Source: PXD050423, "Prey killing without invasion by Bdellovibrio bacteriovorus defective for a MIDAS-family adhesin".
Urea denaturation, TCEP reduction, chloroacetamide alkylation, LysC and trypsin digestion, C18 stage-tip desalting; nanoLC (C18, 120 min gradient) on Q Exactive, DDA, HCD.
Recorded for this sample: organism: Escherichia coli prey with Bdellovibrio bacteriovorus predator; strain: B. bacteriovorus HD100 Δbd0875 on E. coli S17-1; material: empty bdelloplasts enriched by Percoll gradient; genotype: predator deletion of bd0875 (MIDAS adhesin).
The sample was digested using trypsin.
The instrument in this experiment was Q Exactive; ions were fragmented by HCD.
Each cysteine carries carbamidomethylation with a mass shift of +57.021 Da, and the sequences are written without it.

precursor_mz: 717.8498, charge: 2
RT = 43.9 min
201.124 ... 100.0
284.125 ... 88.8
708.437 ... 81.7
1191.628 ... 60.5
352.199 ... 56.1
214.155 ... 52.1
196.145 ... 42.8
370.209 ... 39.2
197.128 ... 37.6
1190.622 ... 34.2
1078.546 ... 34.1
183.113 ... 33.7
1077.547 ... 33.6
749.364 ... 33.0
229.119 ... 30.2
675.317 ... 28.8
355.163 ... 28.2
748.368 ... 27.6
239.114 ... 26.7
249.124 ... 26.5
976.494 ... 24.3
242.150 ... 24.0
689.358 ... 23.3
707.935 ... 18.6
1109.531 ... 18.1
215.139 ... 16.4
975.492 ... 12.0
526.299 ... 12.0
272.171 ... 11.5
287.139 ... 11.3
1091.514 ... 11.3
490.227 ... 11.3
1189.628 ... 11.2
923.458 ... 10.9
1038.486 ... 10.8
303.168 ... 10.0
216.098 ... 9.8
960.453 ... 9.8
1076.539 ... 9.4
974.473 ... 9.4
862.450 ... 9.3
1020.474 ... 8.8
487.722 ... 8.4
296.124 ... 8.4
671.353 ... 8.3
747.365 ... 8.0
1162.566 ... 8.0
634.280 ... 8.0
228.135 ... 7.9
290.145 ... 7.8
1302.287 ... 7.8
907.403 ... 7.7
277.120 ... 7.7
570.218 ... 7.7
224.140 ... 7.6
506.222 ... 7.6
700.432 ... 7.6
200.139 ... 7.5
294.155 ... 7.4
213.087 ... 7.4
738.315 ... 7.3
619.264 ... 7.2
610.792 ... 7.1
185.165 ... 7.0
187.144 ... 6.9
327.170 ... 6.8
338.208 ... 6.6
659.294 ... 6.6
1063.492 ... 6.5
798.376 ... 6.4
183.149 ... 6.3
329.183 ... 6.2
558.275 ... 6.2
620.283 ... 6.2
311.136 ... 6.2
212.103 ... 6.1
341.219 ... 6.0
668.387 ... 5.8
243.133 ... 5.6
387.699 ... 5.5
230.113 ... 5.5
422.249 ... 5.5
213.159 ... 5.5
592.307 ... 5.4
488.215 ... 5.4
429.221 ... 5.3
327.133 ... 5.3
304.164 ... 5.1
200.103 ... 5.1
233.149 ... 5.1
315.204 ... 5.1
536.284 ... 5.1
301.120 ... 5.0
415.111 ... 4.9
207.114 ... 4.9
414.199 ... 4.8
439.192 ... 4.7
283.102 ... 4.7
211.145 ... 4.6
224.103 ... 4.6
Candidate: EVPADAYYGVHTL
Confidence: almost certain, 99%
Modified residues: none; Monoisotopic mass: 1433.6827 Da; Precursor mass error: +1.6 ppm; Bonds covered: 8 of 12; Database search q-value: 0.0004
Labelled peaks: 201.12 (a2), 215.14 (y2-H2O), 229.12 (b2), 233.15 (y2), 284.13 (PAD internal), 294.16 (GVH internal), 352.20 (y3-H2O), 355.16 (PADA internal), 370.21 (y3), 526.30 (y5), 671.35 (y6-H2O), 689.36 (y6), 923.46 (y8), 1020.47 (y9-H2O), 1038.49 (y9), 1091.51 (y10-H2O), 1109.53 (y10)